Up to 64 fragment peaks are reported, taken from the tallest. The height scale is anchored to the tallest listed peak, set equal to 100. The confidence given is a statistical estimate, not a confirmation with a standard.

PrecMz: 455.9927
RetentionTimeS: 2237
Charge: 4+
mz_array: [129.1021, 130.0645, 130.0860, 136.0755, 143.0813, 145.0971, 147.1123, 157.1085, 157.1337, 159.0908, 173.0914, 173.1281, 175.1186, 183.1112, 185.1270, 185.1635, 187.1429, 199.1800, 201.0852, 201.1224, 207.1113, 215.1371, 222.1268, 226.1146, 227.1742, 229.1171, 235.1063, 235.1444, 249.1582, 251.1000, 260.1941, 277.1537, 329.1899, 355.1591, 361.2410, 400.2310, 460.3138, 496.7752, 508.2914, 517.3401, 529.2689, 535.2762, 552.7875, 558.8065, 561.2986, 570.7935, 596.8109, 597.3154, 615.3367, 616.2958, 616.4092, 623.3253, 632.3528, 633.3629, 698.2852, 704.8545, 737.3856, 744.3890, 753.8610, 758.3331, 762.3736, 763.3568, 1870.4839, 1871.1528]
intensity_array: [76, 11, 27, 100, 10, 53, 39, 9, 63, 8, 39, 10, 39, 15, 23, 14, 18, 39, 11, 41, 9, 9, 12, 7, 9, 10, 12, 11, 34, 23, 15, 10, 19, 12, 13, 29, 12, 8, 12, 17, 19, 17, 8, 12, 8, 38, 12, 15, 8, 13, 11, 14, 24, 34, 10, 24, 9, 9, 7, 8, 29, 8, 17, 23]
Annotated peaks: 175.1186 (y1), 558.8065 (y10^2+), 623.3253 (y11^2+), 704.8545 (y12^2+), 762.3736 (y13^2+), 185.1270 (b2), 157.1085 (y1-H2O), 753.8610 (y13-NH3^2+), 157.1337 (a2), 136.0755 (immonium Y)
Leading candidate: ALIDYENSNKALDKAR
Conf.: highly likely
Mods: none; Molecular formula: C78H129N23O27; Error: -0.6 ppm; Intensity explained: 25%; Cleavages seen: 6 of 15; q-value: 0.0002; Taxon: Homo sapiens; Neutral mass: 1819.942 Da; Residues the ladder does not order: A1-L2, N7-A15
Apparently also in the isolation window: RTAAENDFVTLK [z=3] - 147.1123 (y1), 260.1941 (y2), 329.1899 (b3), 361.2410 (y3), 529.2689 (b5), 758.3331 (b7)

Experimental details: The sample was taken from Homo sapiens. Sample details: strain: HEK293; material: cell lysate; extract: GFP-Trap affinity pull-down. Peptides were produced with trypsin as the protease. Measured on Q Exactive HF-X (HCD).